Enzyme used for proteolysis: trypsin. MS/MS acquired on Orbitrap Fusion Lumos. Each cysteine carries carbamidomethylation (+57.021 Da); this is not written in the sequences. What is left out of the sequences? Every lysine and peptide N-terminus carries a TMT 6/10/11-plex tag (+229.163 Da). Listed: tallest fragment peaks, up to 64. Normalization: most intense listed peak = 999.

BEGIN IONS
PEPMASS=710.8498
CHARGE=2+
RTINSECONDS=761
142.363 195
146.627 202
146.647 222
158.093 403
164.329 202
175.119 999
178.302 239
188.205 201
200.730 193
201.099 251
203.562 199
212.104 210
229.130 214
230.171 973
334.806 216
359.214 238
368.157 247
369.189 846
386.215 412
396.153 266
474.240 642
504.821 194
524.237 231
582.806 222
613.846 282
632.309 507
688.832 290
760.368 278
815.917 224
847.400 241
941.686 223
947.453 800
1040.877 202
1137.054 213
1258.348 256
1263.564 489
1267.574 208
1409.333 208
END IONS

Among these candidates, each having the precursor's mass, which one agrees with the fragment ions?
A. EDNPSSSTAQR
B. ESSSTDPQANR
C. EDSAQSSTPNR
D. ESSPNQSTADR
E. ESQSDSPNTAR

Option: C; peptide: EDSAQSSTPNR.

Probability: 0.99
Labelled peaks: y1-NH3 158.093 | y1 175.119 | int(PN) 212.104 | intact tag 230.171 | b1 359.214 | y3-NH3 369.189 | y3 386.215 | b2 474.240 | b4 632.309 | b5 760.368 | b6 847.400 | y9 947.453